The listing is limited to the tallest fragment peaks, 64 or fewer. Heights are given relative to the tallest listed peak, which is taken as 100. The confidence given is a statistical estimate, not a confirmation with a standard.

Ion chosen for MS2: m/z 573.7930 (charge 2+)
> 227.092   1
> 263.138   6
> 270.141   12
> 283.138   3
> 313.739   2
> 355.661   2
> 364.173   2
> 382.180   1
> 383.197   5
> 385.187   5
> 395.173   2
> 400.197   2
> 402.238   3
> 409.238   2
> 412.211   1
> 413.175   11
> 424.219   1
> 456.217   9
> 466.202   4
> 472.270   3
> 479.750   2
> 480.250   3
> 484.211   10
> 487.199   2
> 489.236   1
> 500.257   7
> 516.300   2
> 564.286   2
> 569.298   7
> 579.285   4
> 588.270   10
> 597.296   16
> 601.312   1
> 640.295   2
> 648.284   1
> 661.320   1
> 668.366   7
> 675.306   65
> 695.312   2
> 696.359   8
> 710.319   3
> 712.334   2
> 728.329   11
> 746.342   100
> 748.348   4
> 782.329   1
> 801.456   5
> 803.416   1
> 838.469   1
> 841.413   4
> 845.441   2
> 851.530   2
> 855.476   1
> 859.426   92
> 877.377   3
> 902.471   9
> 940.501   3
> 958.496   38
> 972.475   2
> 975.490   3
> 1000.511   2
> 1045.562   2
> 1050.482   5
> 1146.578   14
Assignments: 263.138 -> y2 +PF; 400.197 -> y3 +H; 588.270 -> y5 +TS; 675.306 -> y6 +S; 746.342 -> y7 +A; 859.426 -> y8 +L; 958.496 -> y9 +V; 479.750 -> y9(2+); 472.270 -> b5; 728.329 -> y7-H2O; 841.413 -> y8-H2O; 270.141 -> b3-H2O; 1146.578 -> precursor; 413.175 -> int. STSH
Top candidate: STVLASTSHPF (prob. 0.99)
Mods: none
Molecular formula: C51H79N13O17
Error: -0.2 ppm
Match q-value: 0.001
Protein match: DUF427 domain-containing protein (PDIGIT_LOCUS5285, A0A9W4UBE0)
Order not fixed by the main ion series: S1-T2, T7-S8, P10-F11

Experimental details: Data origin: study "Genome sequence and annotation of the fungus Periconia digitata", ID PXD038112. Species: Periconia digitata. Recorded for this sample: strain: Y3 (CNCM I-4278); material: mycelium. Peptides were produced with trypsin as the protease. The instrument used was timsTOF Pro.